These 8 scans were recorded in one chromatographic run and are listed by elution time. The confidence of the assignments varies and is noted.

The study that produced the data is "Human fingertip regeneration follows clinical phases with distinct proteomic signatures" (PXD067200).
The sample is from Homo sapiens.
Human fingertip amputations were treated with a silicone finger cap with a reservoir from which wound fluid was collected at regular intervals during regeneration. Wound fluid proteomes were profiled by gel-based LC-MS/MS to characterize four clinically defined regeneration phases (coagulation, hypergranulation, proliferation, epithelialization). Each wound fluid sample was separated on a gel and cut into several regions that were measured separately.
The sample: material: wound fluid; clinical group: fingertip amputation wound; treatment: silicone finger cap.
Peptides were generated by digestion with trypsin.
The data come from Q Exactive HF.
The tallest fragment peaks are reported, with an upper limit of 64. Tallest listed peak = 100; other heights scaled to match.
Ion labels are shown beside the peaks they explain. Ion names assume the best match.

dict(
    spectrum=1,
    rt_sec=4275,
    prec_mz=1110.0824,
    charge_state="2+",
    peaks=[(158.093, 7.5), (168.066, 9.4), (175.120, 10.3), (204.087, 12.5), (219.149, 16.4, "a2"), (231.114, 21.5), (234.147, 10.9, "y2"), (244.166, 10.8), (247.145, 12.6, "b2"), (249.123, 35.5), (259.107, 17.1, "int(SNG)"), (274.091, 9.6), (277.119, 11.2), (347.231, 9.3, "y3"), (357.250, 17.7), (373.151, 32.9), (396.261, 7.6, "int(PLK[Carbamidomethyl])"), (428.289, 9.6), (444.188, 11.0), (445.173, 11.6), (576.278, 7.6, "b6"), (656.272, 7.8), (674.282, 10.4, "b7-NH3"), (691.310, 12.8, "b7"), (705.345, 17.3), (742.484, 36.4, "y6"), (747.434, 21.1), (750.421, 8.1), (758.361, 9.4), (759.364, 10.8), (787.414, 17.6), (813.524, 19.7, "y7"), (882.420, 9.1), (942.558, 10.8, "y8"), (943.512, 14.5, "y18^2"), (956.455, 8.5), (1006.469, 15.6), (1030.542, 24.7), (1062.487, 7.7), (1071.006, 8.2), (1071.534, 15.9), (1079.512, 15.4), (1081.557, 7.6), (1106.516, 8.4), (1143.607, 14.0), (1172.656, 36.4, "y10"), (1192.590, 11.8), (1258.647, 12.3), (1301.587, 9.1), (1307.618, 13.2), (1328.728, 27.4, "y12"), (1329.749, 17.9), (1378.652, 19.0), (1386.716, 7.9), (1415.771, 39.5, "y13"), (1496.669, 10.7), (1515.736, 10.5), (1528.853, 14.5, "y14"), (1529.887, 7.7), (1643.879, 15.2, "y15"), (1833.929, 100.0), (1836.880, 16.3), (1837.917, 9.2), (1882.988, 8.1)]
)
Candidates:
* VFSNGADLSGVTEEAPLK[Carbamidomethyl]LSK	0.70

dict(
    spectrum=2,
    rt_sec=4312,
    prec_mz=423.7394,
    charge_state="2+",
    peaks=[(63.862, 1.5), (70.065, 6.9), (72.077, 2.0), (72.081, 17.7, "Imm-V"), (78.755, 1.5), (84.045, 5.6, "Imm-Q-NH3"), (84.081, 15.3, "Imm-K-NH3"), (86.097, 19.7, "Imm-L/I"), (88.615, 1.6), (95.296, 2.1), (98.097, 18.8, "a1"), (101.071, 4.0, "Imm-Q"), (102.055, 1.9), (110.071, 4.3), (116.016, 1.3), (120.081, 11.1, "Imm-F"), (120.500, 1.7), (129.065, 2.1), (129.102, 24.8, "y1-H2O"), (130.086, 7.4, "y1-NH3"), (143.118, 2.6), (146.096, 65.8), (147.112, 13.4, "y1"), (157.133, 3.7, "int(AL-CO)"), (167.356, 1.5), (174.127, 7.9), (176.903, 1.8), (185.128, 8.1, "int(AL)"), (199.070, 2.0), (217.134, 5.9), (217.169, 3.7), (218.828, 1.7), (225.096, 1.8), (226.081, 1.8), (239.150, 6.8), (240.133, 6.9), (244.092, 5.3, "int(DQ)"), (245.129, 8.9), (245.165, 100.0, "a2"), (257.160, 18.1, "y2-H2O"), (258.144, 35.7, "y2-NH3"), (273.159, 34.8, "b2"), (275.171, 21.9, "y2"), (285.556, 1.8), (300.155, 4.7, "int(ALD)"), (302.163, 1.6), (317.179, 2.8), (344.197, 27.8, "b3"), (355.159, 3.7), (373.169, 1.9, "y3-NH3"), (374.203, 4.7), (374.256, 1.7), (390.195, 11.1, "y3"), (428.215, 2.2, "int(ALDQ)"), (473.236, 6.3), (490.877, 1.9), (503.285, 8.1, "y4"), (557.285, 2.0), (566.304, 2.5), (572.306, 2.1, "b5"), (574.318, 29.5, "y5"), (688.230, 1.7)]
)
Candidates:
* [Delta:H(2)C(2)]-VFALDQK	0.85
Mass error: -0.5 ppm | Explained intensity: 72% | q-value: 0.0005

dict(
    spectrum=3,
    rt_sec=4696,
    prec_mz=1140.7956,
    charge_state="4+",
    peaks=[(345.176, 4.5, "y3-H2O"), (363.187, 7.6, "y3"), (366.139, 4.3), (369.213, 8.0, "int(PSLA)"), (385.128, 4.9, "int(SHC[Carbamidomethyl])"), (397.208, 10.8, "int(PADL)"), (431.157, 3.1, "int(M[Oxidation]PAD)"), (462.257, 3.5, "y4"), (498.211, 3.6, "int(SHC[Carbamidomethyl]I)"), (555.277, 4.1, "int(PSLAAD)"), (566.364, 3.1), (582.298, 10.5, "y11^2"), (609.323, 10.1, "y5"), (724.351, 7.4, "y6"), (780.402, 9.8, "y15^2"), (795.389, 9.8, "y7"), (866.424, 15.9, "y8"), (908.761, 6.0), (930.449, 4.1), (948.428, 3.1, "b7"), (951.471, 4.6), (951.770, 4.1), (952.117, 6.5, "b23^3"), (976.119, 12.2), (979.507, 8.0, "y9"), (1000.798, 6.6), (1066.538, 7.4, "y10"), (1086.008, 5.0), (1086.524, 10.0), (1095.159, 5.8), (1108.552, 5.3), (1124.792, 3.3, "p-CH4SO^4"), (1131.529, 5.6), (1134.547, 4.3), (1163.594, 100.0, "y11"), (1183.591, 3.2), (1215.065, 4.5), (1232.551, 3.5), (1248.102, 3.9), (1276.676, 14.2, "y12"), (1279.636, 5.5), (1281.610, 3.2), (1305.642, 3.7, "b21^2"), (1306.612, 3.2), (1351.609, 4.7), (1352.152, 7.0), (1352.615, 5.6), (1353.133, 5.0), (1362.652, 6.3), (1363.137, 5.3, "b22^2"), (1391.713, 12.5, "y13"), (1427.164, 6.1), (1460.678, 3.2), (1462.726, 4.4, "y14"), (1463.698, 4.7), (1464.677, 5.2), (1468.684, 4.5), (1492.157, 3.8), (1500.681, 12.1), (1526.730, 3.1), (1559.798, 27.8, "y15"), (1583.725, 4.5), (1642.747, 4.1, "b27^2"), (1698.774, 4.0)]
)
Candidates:
* LKEC[Carbamidomethyl]C[Carbamidomethyl]EKPLLEK[Trimethyl]SHC[Carbamidomethyl]IAEVENDEM[Oxidation]PADLPSLAADFVESK	0.25

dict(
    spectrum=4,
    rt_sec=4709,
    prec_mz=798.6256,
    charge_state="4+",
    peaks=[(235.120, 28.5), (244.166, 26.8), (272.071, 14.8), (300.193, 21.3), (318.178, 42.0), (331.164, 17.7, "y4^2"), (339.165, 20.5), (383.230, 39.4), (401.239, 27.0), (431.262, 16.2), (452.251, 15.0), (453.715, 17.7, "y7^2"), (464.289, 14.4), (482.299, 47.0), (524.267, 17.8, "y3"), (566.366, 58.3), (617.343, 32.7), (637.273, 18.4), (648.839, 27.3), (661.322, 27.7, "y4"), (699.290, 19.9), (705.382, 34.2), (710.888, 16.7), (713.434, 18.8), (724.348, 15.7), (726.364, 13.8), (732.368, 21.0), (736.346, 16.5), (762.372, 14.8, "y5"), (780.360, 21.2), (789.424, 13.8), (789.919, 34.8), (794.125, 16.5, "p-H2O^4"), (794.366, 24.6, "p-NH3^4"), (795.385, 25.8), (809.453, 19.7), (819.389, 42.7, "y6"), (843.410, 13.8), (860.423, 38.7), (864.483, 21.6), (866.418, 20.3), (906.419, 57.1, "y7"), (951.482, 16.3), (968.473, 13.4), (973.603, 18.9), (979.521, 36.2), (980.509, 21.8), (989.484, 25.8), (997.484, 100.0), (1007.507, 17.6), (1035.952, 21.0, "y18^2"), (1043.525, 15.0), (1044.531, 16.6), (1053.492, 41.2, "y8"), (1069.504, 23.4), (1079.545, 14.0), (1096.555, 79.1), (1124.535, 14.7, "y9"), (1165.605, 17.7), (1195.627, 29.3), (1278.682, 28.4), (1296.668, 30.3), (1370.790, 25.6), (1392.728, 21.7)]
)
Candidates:
* [Carbamyl]-C[Carbamidomethyl]SPHLVLSALTSDNHGATYAFSGTHYWR	0.30

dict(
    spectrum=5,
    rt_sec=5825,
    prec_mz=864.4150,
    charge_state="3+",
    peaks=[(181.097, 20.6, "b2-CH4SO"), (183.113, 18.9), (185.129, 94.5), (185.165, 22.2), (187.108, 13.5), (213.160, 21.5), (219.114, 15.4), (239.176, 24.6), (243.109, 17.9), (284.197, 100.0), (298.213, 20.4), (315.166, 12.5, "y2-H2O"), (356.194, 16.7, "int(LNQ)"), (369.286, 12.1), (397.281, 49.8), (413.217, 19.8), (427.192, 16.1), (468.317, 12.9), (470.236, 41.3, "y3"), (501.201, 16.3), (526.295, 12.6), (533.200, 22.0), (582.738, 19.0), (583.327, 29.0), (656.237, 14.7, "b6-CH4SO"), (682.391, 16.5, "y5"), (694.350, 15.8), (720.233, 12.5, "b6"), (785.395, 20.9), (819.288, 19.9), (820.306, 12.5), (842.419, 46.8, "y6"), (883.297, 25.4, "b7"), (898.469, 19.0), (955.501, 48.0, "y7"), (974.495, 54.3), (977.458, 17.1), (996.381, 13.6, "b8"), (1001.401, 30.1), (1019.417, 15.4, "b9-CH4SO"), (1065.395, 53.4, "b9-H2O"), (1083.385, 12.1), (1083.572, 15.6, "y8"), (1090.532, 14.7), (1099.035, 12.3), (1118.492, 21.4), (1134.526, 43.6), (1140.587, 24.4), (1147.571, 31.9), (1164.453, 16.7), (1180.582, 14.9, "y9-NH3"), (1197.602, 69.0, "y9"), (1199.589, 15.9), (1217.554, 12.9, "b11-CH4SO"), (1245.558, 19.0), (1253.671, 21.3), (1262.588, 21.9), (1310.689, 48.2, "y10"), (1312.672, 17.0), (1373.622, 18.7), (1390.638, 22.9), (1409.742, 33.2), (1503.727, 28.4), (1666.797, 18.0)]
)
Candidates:
* M[Oxidation]PC[Carbamidomethyl]AEDYLSVVLNQLC[Carbamidomethyl]VLHE[Carbamidomethyl]K	0.50
* M[Oxidation]PC[Carbamidomethyl]AEDYLSVVLNQLC[Carbamidomethyl]VLHEK[Carbamidomethyl]	0.20
* M[Oxidation]PC[Carbamidomethyl]AEDYLSVVLNQLC[Carbamidomethyl]VLH[Carbamidomethyl]EK	0.05
These differ only in where the modification sits.

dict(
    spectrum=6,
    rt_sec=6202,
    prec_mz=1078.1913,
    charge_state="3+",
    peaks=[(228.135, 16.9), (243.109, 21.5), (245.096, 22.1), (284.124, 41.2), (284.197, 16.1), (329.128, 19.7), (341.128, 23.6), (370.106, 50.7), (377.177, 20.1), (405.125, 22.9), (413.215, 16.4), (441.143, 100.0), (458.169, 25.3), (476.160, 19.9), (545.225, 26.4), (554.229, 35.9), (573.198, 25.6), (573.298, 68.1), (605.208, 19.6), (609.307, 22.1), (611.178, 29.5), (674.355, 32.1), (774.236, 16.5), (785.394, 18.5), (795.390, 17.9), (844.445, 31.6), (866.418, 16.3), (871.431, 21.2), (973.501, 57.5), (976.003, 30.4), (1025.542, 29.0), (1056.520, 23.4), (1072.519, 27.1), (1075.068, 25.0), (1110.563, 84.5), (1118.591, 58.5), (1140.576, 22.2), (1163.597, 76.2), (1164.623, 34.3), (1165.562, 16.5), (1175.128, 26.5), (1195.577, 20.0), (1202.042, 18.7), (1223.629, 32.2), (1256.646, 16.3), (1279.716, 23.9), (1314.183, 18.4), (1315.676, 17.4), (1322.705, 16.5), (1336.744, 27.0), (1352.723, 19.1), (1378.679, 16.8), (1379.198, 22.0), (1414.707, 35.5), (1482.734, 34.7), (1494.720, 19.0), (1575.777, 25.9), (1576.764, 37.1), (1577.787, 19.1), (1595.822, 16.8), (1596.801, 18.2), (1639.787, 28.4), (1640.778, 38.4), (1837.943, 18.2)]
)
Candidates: no reliable match

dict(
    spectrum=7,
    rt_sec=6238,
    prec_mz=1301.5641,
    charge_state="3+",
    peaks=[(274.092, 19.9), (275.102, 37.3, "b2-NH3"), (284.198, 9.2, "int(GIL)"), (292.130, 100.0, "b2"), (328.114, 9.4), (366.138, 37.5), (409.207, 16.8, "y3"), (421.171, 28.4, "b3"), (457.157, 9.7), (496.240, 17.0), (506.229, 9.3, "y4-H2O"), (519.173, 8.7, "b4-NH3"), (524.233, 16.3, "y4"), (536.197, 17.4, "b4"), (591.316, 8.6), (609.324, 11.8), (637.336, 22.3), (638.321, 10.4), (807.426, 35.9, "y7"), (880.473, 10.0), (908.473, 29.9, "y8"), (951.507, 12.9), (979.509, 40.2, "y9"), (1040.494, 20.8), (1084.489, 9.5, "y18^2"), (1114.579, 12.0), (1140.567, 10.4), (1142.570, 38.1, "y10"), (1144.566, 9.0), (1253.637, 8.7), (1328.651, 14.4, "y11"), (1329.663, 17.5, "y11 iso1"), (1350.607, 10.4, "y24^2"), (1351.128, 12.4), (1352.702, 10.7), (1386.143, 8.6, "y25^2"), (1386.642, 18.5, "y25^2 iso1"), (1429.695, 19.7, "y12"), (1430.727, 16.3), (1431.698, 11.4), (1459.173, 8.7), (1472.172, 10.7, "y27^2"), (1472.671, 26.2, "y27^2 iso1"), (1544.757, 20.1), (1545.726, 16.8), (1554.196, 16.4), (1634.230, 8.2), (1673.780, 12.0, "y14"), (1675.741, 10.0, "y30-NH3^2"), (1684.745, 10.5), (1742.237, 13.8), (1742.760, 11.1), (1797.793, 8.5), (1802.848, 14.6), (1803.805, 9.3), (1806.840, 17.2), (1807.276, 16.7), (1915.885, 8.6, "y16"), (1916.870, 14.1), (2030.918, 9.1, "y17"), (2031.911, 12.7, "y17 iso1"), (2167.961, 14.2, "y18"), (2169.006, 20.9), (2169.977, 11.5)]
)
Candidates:
* YQEDTC[Carbamidomethyl]YGDAGSAFAVHDLEEDTWYATGILS[Formyl]FDK	0.25
* YQEDTC[Carbamidomethyl]YGDAGSAFAVHDLEEDTWYAT[Formyl]GILSFDK	0.15
These differ only in where the modification sits.

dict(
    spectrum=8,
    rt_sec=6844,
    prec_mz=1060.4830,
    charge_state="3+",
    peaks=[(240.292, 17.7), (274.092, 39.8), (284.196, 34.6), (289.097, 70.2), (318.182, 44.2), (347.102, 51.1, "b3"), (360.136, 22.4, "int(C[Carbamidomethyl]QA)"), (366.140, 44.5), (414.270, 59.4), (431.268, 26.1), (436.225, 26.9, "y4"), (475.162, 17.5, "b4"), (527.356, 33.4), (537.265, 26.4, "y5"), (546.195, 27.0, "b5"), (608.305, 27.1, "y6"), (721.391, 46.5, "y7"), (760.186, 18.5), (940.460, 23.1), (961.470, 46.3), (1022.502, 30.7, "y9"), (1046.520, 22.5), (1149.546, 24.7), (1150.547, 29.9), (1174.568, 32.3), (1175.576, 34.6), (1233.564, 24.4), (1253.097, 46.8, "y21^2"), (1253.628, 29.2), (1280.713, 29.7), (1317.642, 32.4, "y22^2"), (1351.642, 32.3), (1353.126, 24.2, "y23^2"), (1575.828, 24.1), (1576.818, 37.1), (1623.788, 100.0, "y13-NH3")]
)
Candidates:
* GEC[Carbamidomethyl]QAEGVLFFQ[Deamidated]GDREWFWDLATGTMK	0.45
* GEC[Carbamidomethyl]QAEGVLFFQGDREWFWDLATGTMK via the M+1 peak	0.10
The extra dalton could be deamidation or an isotope peak.